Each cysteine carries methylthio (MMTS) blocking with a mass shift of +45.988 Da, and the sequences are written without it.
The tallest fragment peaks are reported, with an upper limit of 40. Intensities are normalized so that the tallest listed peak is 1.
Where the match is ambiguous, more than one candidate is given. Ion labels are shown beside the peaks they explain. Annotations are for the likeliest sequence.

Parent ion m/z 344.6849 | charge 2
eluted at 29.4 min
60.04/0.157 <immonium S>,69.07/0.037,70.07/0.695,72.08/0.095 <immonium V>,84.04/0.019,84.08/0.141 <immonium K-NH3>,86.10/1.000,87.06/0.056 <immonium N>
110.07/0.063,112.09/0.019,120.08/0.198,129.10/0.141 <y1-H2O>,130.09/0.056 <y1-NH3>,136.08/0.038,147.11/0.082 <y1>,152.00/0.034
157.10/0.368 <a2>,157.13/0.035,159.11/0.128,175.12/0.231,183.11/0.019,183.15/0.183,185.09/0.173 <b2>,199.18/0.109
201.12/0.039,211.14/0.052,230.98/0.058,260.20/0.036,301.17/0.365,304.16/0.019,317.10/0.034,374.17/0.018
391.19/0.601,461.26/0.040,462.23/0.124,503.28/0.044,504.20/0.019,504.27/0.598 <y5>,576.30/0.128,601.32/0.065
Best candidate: (+42.01)-AANSVGK 70%

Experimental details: The sample under study is from Saccharomyces cerevisiae. Experimental condition: material: whole cell lysate, affinity pulldown eluate; medium: YPD; time: mid-exponential phase. Enzymatic digestion was performed using trypsin. Measured on Q Exactive.